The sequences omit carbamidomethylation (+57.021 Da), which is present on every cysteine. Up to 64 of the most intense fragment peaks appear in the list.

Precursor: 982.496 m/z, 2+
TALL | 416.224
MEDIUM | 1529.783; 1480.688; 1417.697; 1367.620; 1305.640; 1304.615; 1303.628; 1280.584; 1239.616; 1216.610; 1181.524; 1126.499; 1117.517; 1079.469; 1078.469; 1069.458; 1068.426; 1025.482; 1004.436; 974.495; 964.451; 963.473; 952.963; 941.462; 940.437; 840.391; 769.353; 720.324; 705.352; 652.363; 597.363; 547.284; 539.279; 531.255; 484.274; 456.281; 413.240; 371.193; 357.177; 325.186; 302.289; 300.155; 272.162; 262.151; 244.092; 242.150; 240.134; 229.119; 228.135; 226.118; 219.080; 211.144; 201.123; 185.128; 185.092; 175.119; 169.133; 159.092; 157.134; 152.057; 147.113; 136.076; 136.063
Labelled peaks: 175.12 [y1 +R] | 262.15 [y2 +S] | 416.22 [y4 +PG] | 531.26 [y5 +D] | 1068.43 [y10] | 1181.52 [y11 +L] | 1280.58 [y12 +V] | 1367.62 [y13 +S] | 1480.69 [y14 +L] | 185.13 [b2 +AL] | 371.19 [b4 +AD] | 484.27 [b5 +I] | 597.36 [b6 +L] | 1303.63 [y13-CH4SO] | 157.13 [a2] | 456.28 [a5] | 300.16 [internal LAD] | 413.24 [internal LADI]
Ranking:
- ALADILSVLAM[+15.9949]TM[+15.9949]ADPGSR [near certain, 99%]
PTMs: oxidation on M11 and oxidation on M13
Calculated monoisotopic mass: 1962.9754 Da
Backbone bonds with an ion: 11 of 18
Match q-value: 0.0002
Source protein: RPN1 N-terminal domain-containing protein (Esi_0044_0001, D8LN95)
Location: 185-203
Taxon: Ectocarpus siliculosus
Neutral mass: 1962.977 Da
Residues the ladder does not order: A1-L2, A3-D4, A10-A14, P16-G17

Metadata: Source species: Ectocarpus siliculosus. Sample details: strain: Ec32; material: histones from isolated nuclei; extract: acid-extracted histones, SDS-PAGE gel band, protease digest. Proteins were digested with trypsin. Fragmentation was carried out by HCD, with Q Exactive HF-X as the instrument.